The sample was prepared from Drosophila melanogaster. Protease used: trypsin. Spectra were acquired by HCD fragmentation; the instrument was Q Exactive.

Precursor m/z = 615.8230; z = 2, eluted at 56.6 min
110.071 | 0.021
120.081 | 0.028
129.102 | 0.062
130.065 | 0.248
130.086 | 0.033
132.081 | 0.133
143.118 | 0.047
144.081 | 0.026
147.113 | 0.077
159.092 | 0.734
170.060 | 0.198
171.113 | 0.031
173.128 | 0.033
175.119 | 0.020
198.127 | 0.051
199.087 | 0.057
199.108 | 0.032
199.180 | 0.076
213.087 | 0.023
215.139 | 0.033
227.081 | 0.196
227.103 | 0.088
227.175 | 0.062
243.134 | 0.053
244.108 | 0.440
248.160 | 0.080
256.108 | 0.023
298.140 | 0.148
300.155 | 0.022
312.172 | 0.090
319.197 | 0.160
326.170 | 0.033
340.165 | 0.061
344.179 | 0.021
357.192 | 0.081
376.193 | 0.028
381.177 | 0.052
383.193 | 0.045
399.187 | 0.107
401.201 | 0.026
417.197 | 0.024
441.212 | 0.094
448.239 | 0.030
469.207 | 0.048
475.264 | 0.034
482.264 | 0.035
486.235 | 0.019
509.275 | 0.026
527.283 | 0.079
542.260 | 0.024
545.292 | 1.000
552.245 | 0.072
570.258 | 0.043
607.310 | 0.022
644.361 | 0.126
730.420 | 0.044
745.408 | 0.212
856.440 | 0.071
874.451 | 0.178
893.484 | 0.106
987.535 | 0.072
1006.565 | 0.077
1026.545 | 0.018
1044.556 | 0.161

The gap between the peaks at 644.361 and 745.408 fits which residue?
The distance between the peaks is 101.047, which fits the residue mass of threonine (T), 101.048.

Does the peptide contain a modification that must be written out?
No.

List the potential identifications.
WGLETVPEATK
Estimated probability: 99%

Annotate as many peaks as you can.
y1-H2O (129.102) | y1-NH3 (130.086) | internal GL-CO (143.118) | y1 (147.113) | immonium W (159.092) | internal GL (171.113) | internal PE-CO (199.108) | internal LE-CO (215.139) | internal PE (227.103) | internal LE (243.134) | b2 (244.108) | y2 (248.160) | internal PEA (298.140) | internal GLE (300.155) | y3 (319.197) | internal VPE (326.170) | internal LET (344.179) | b3 (357.192) | internal PEAT (399.187) | internal GLET (401.201) | y4 (448.239) | b4 (486.235) | y5-H2O (527.283) | y5 (545.292) | prec-NH3++ (607.310) | y6 (644.361) | y7 (745.408) | y8-H2O (856.440) | y8 (874.451) | y9 (987.535) | y10-H2O (1026.545) | y10 (1044.556)

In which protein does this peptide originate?
Protein panoramix (Panx, Q9W2H9), residues 397 to 407.

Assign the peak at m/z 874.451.
The annotation at m/z 874.451 is y8, which stands for the last 8 residues (ETVPEATK), charge 1+.